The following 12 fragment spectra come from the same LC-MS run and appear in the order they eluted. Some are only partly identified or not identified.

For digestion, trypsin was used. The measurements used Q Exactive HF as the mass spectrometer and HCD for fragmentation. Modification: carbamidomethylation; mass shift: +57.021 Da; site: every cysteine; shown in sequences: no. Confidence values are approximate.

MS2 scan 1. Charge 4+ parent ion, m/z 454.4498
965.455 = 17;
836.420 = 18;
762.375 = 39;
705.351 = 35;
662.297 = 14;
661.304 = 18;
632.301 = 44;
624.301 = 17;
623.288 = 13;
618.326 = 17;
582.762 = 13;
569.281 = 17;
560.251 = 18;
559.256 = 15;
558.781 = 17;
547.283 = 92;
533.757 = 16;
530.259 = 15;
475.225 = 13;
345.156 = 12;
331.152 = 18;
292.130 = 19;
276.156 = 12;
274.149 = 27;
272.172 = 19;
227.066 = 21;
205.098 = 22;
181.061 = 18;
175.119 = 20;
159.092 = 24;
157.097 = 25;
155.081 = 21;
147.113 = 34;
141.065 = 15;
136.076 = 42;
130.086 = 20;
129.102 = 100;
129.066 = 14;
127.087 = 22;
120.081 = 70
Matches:
- QDGPTAQGHFDTHEM(ox)K: 60%
Peak annotations:
120.081,imm F
129.102,y1-H2O
130.086,y1-NH3
147.113,y1
227.066,b2-NH3
331.152,y5²⁺
560.251,y4
661.304,y5

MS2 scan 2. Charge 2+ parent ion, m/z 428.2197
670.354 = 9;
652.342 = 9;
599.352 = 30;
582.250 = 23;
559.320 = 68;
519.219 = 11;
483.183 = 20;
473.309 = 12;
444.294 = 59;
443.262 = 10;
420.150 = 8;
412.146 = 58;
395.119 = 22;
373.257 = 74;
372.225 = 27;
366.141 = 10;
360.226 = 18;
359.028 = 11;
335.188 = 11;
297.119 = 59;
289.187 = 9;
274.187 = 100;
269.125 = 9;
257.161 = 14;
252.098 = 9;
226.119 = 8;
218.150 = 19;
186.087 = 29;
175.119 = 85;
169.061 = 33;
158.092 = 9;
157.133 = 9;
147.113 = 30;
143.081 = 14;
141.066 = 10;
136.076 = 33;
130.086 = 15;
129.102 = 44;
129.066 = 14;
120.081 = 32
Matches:
- (pyro)-QGQDAVVR: 99%
PTMs: cyclisation to pyroglutamate on the N-terminus
Bond coverage: 6 of 7
Peak annotations:
141.066,a2
158.092,y1-NH3
169.061,b2
175.119,y1
186.087,int GQ
257.161,y2-NH3
269.125,a3
274.187,y2
297.119,b3
335.188,y6-H2O²⁺
373.257,y3
395.119,b4-NH3
412.146,b4
444.294,y4
483.183,b5
559.320,y5
582.250,b6
670.354,y6-NH3

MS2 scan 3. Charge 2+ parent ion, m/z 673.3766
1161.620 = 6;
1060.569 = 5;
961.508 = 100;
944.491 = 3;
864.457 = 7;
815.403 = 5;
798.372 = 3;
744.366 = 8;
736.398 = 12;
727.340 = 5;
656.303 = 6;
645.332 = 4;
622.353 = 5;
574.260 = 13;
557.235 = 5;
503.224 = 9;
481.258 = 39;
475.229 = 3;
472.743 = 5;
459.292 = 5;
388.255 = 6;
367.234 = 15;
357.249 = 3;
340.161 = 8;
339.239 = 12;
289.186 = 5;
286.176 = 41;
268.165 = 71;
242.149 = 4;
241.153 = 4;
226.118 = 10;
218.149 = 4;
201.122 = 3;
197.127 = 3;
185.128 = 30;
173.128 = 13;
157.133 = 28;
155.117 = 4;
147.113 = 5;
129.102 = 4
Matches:
- ALTVPQNYAVAAK: 99%
PTMs: none
Bond coverage: 11 of 12
Peak annotations:
129.102,y1-H2O
147.113,y1
157.133,a2
185.128,b2
197.127,int VP
201.122,y2-NH3
218.149,y2
226.118,int PQ
242.149,int AVA
268.165,b3-H2O
286.176,b3
289.186,y3
340.161,int PQN
367.234,b4-H2O
388.255,y4
459.292,y5
472.743,y9-NH3²⁺
481.258,y9²⁺
503.224,int PQNY
574.260,int PQNYA
622.353,y6
736.398,y7
864.457,y8
944.491,y9-NH3
961.508,y9
1060.569,y10
1161.620,y11

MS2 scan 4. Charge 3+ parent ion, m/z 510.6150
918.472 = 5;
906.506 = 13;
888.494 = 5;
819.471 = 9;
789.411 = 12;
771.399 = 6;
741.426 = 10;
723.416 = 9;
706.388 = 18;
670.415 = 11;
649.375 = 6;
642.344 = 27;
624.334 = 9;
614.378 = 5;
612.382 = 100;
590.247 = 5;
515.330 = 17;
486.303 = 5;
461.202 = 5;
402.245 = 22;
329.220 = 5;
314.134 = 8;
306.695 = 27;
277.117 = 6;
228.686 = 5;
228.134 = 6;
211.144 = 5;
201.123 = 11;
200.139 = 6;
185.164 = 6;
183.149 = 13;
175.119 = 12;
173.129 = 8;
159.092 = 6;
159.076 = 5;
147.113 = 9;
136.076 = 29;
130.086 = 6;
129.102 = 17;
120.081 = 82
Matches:
- KSLPSEFEPINLR: 99%
PTMs: none
Bond coverage: 7 of 12
Peak annotations:
120.081,imm F
173.129,int SL-CO
175.119,y1
183.149,int LP-CO
200.139,int IN-CO
201.123,int SL
211.144,int LP
228.134,int IN
277.117,int EF
306.695,y5²⁺
314.134,int PSE
329.220,b3
402.245,y3
461.202,int PSEF
515.330,y4
590.247,int PSEFE
612.382,y5
624.334,b6-H2O
642.344,b6
723.416,y6-H2O
741.426,y6
771.399,b7-H2O
789.411,b7
888.494,y7

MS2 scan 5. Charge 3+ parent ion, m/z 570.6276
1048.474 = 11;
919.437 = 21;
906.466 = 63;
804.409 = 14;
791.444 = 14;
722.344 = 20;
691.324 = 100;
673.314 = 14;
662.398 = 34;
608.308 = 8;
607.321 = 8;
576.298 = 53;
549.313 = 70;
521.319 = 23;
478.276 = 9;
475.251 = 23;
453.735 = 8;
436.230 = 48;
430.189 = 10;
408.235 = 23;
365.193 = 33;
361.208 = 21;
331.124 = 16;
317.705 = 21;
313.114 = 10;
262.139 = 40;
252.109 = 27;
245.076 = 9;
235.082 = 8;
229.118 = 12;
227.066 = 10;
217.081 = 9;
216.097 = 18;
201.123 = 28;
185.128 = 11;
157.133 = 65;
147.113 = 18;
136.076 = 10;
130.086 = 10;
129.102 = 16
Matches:
- AINHILEDLDTNVDK: 99%
PTMs: none
Bond coverage: 12 of 14
Peak annotations:
129.102,y1-H2O
130.086,y1-NH3
147.113,y1
157.133,a2
185.128,b2
201.123,int DL-CO
216.097,int TN
217.081,int DT
227.066,int ED-H2O
229.118,int DL
245.076,int ED
252.109,int NH
262.139,y2
313.114,int DTN-H2O
331.124,int DTN
361.208,y3
365.193,int INH
408.235,a4
430.189,int DTNV
436.230,b4
453.735,b8²⁺
475.251,y4
478.276,int INHI
521.319,a5
549.313,b5
576.298,y5
662.398,b6
673.314,y6-H2O
691.324,y6
791.444,b7
804.409,y7
906.466,b8
919.437,y8
1048.474,y9

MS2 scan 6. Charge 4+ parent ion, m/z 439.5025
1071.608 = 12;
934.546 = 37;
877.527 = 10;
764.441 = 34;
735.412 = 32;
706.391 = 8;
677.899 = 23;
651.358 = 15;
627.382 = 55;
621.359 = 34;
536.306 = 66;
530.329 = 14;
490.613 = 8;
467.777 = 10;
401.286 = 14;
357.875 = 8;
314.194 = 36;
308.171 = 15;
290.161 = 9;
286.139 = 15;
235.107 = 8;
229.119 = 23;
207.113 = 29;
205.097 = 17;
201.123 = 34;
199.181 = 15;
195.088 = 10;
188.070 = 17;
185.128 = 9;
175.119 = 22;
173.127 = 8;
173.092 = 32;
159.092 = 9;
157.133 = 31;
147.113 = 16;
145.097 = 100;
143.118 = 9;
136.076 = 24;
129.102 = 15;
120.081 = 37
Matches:
- TAIDLGIHGLHPELIR: 99%
PTMs: none
Bond coverage: 12 of 15
Peak annotations:
145.097,a2
157.133,int AI-CO
173.092,b2
175.119,y1
185.128,int AI
195.088,int HG
201.123,int ID-CO
229.119,int ID
286.139,int DLG
308.171,int GIH
314.194,y5²⁺
357.875,y9³⁺
401.286,y3
467.777,y8²⁺
490.613,y13³⁺
530.329,y4
536.306,y9²⁺
621.359,y11²⁺
627.382,y5
677.899,y12²⁺
735.412,y13²⁺
764.441,y6
877.527,y7
934.546,y8
1071.608,y9

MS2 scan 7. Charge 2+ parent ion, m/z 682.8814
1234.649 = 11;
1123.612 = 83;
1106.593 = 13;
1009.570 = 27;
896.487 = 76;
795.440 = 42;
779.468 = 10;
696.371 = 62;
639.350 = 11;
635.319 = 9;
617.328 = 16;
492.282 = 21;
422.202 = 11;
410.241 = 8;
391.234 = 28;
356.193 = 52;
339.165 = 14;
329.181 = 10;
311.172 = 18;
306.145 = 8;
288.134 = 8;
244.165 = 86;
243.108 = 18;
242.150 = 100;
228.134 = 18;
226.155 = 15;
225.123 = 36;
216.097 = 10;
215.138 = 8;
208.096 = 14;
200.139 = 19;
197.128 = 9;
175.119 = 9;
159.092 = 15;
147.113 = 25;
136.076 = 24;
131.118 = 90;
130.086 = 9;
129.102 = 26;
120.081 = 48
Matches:
- LQNLTVGFTFPK: 99%
PTMs: none
Bond coverage: 10 of 11
Peak annotations:
120.081,imm F
129.102,y1-H2O
130.086,y1-NH3
147.113,y1
197.128,int LT-H2O
200.139,int NL-CO
215.138,int LT
225.123,b2-NH3
226.155,y2-H2O
228.134,int NL
242.150,b2
243.108,int QN
244.165,y2
288.134,int GFT-H2O
306.145,int GFT
311.172,int NLT-H2O
329.181,int NLT
339.165,b3-NH3
356.193,b3
391.234,y3
492.282,y4
639.350,y5
696.371,y6
795.440,y7
896.487,y8
1009.570,y9
1106.593,y10-NH3
1123.612,y10
1234.649,y11-NH3

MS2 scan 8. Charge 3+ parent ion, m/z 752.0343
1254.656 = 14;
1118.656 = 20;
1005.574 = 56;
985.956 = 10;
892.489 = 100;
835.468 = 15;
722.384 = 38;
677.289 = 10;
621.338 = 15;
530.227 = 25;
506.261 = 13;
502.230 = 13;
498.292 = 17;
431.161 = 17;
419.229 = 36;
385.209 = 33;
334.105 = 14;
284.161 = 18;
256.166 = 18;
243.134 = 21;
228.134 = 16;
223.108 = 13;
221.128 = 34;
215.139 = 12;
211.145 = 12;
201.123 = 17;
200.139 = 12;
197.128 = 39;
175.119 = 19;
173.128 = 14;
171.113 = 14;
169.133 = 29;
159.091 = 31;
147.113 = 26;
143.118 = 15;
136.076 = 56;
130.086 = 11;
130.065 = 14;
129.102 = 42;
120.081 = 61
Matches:
- LGLSDMNVYDHELVFGVSMK: 60%
Peak annotations:
120.081,imm F
129.102,y1-H2O
130.086,y1-NH3
136.076,imm Y
143.118,a2
147.113,y1
171.113,b2
985.956,y17²⁺

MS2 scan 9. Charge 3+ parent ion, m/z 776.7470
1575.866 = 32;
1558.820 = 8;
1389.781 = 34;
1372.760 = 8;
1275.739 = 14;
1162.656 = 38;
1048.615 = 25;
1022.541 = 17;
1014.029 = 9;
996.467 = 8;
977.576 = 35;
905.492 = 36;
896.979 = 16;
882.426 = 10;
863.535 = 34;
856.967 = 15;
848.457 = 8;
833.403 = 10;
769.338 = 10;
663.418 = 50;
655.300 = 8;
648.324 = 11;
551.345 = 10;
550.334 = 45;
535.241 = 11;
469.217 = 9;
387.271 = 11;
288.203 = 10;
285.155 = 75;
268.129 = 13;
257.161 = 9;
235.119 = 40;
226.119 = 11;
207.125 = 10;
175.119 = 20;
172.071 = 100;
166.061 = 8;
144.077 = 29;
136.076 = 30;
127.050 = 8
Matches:
- NGIYAPHWNINANSLLYVIR: 99%
PTMs: none
Bond coverage: 16 of 19
Peak annotations:
136.076,imm Y
144.077,a2
172.071,b2
175.119,y1
207.125,int PH-CO
235.119,int PH
257.161,a3
268.129,b3-NH3
285.155,b3
288.203,y2
387.271,y3
469.217,int YAPH
535.241,int PHWN
550.334,y4
648.324,int PHWNI
663.418,y5
833.403,b15²⁺
848.457,y14-NH3²⁺
856.967,y14²⁺
863.535,y7
896.979,y15-NH3²⁺
905.492,y15²⁺
977.576,y8
1014.029,y17-NH3²⁺
1022.541,y17²⁺
1048.615,y9
1162.656,y10
1275.739,y11
1372.760,y12-NH3
1389.781,y12
1575.866,y13

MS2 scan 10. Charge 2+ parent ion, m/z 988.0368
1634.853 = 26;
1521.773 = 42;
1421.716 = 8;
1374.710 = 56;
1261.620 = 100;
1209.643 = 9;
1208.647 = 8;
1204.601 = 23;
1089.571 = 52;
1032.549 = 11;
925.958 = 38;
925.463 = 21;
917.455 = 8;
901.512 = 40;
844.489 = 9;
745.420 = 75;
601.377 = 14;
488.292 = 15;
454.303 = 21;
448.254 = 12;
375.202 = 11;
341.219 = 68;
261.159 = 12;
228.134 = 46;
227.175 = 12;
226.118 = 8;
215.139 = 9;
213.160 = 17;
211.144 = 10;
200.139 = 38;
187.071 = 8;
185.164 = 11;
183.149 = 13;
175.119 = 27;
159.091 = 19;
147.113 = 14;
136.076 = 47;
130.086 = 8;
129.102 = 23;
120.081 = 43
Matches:
- NLILFLGDGMGVPTVTATR: 99%
PTMs: none
Bond coverage: 13 of 18
Peak annotations:
120.081,imm F
175.119,y1
200.139,a2
227.175,int LI
228.134,b2
261.159,int LF
341.219,b3
448.254,y4
454.303,b4
745.420,y7
844.489,y8
901.512,y9
1032.549,y10
1089.571,y11
1204.601,y12
1261.620,y13
1374.710,y14
1521.773,y15
1634.853,y16

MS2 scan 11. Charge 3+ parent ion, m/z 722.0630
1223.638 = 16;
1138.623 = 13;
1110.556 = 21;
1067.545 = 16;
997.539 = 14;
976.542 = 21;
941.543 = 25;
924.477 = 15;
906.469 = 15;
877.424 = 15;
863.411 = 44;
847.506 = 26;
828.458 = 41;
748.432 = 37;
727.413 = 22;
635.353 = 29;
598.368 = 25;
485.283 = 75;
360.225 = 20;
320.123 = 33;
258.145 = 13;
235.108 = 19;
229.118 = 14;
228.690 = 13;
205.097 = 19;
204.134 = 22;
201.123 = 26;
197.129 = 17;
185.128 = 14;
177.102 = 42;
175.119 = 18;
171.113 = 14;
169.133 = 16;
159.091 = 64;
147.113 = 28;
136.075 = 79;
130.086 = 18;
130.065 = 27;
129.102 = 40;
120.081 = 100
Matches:
- EVSTGHIVTWLLTEIPVGGR: 90%
PTMs: none
Bond coverage: 9 of 19
Peak annotations:
159.091,imm W
175.119,y1
201.123,a2
229.118,b2
485.283,y5
598.368,y6
727.413,y7
828.458,y8
906.469,b9-H2O
924.477,b9
941.543,y9
1110.556,b10
1223.638,b11

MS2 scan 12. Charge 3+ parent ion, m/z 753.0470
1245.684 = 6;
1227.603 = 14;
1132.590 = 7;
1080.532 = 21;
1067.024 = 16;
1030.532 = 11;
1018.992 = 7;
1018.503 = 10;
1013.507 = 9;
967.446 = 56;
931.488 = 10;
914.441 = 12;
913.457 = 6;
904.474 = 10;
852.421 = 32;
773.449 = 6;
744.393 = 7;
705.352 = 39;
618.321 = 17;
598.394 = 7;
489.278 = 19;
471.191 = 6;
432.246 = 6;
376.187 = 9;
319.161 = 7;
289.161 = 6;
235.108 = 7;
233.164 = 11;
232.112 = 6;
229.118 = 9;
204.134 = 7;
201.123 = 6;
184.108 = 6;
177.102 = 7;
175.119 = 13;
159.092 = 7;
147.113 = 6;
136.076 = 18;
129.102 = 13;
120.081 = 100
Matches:
- GFGVNNTGLAVFLDFSESINR: 90%
PTMs: none
Bond coverage: 9 of 20
Peak annotations:
120.081,imm F
175.119,y1
177.102,a2
201.123,int SI
229.118,int LD
235.108,int FS
289.161,y2
376.187,int FLD
489.278,y4
618.321,y5
705.352,y6
852.421,y7
913.457,b10-H2O
914.441,b10-NH3
967.446,y8
1013.507,b11-NH3
1018.503,y19-NH3²⁺
1030.532,b11
1080.532,y9
1227.603,y10